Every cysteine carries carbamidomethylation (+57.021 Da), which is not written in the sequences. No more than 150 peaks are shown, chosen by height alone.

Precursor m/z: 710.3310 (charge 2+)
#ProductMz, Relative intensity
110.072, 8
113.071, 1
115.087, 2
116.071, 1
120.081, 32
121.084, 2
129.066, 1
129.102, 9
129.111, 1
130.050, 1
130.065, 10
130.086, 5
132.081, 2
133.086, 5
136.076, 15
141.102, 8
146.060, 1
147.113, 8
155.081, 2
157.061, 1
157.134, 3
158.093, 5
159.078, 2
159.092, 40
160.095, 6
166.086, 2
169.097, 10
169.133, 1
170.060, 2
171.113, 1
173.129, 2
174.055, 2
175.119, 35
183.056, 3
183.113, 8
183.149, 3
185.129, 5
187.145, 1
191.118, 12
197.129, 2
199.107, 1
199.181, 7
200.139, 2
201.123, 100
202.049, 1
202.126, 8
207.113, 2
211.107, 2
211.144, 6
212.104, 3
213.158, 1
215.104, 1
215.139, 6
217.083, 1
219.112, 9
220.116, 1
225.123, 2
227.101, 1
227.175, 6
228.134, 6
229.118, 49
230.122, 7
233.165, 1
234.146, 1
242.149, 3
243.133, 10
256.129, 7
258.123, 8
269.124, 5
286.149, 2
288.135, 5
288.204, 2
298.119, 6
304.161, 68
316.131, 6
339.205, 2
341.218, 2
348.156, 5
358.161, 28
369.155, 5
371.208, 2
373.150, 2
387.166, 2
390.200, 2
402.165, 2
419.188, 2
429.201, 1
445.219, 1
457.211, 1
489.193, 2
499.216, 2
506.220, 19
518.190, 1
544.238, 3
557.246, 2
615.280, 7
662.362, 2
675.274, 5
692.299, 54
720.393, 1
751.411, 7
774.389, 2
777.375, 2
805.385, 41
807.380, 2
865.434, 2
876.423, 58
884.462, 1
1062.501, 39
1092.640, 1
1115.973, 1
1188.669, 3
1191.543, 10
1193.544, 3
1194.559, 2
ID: DLEWAIWSDER
How sure: 0.99
Could also be: none close
Modifications: none
Calculated monoisotopic mass: 1418.6466 Da
Precursor error: +0.6 ppm
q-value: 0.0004
Observed mass: 1418.647 Da
Order not shown by the fragments: D1-L2
Labelled peaks: 175.12 [y1 +R]; 304.16 [y2 +E]; 419.19 [y3 +D]; 506.22 [y4 +S]; 692.30 [y5 +W]; 805.39 [y6 +I]; 876.42 [y7 +A]; 1062.50 [y8 +W]; 1191.54 [y9 +E]; 229.12 [b2 +DL]; 358.16 [b3 +E]; 544.24 [b4 +W]; 615.28 [b5 +A]; 158.09 [y1-17]; 286.15 [y2-18]; 402.17 [y3-17]; 489.19 [y4-17]; 675.27 [y5-17]; 211.11 [b2-18]; 201.12 [a2]; 157.13 [internal AI-28]; 185.13 [internal AI]; 215.14 [internal LE-28]; 225.12 [internal LE-18]; 243.13 [internal LE]; 258.12 [internal WA]; 288.14 [internal EW-28]; 298.12 [internal EW-18]; 316.13 [internal EW]; 369.16 [internal EWA-18]; 371.21 [internal WAI]; 387.17 [internal EWA]; 518.19 [internal WSDE]; 159.09 [imm(W)]; 160.10 [imm(W) 13C]; 202.13 [a2 13C]; 230.12 [b2 13C]

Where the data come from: The study covers Spodoptera frugiperda and Trichoplusia ni. Recorded for this sample: strain: Sf21; material: cells; extract: tryptic peptides, high pH reversed-phase prefractionated; method: MaxQuant Andromeda peak list, HCD FTMS. Cleaved with trypsin. Fragment m/z values are singly charged equivalents where a charge could be assigned, and as recorded otherwise.